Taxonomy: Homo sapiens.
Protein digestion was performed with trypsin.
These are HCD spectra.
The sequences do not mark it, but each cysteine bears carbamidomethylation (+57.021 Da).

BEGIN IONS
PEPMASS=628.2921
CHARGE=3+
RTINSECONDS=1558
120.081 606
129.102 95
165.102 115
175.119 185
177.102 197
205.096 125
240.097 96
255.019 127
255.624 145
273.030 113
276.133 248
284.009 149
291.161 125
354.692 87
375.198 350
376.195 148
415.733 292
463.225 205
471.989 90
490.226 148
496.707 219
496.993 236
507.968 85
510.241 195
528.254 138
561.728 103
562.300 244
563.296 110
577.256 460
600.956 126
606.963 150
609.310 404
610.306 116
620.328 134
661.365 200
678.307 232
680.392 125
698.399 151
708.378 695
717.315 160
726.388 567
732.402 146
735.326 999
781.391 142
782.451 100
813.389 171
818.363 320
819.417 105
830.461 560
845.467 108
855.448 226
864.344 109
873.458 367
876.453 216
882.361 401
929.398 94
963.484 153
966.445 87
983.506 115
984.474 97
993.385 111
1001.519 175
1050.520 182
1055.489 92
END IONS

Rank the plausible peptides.
EQNRVVFQM[Oxidation]GTSDAER [90%]

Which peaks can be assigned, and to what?
175.119  y1 +R
375.198  y3 +AE
490.226  y4 +D
577.256  y5 +S
678.307  y6 +T
735.326  y7 +G
882.361  y8 +M[Oxidation]
813.389  y14^2+
528.254  b4
726.388  b6 +VV
873.458  b7 +F
1001.519  b8 +Q
717.315  y7-18
818.363  y8-64
864.344  y8-18
993.385  y9-17
496.707  y9-18^2+
781.391  y14-64^2+
240.097  b2-18
510.241  b4-18
255.624  b4-18^2+
609.310  b5-18
708.378  b6-18
354.692  b6-18^2+
855.448  b7-18
983.506  b8-18
698.399  a6
845.467  a7
606.963  precursor-64^3+
276.133  internal FQ
120.081  imm F

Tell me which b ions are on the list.
b4, b6, b7 and b8.

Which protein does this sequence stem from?
tRNA-dihydrouridine(20) synthase [NAD(P)+]-like (DUS2, Q9NX74), residues 80 to 95.